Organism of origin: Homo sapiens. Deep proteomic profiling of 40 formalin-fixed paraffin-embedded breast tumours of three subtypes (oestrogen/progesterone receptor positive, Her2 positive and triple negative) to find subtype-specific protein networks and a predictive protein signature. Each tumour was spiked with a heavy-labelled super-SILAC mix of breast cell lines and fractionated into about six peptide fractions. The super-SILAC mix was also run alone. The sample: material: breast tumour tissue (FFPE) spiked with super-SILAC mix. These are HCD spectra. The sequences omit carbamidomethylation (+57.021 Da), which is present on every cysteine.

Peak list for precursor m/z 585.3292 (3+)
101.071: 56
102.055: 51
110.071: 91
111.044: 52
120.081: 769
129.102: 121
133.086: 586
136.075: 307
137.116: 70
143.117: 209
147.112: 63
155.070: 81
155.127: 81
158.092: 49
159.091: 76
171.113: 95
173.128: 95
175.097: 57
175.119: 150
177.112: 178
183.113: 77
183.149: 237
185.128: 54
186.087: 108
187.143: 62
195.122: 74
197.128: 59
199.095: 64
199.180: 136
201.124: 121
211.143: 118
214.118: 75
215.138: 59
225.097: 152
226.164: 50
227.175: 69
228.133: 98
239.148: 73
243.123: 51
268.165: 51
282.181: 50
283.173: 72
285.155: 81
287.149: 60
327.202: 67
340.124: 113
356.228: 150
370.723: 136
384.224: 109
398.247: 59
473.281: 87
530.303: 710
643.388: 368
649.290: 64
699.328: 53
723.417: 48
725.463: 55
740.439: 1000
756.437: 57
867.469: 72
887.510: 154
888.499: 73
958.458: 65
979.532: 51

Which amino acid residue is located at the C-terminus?
Arginine, symbol R.

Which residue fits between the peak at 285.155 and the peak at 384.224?
Measured gap 99.069 versus residue mass 99.068: a match to valine (V).

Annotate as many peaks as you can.
ion	m/z
y1 +R	175.12
y5	473.28
y6 +G	530.30
y7 +L	643.39
y8 +P	740.44
y8²⁺	370.72
y9 +F	887.51
b2 +GL	171.11
b3 +G	228.13
b4 +G	285.16
b5 +V	384.22
b11	867.47
y1-NH3	158.09
y8-NH3	723.42
a2	143.12
a5	356.23
int. PL-CO	183.15
int. GQ	186.09
int. PL	211.14
int. GGV	214.12
int. PLG	268.17
int. LGGV	327.20
immonium Q	101.07
immonium F	120.08

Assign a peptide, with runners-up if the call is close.
GLGGVLGGAGQFPLGGVAAR (confidence 99%)

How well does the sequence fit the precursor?
Since the calculated m/z is 585.3284, the error works out to +1.3 ppm.

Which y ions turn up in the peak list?
y1, y5, y6, y7, y8 and y9.

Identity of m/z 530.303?
At m/z 530.303 the ion is y6, which denotes the last 6 residues (GGVAAR), charge 1+.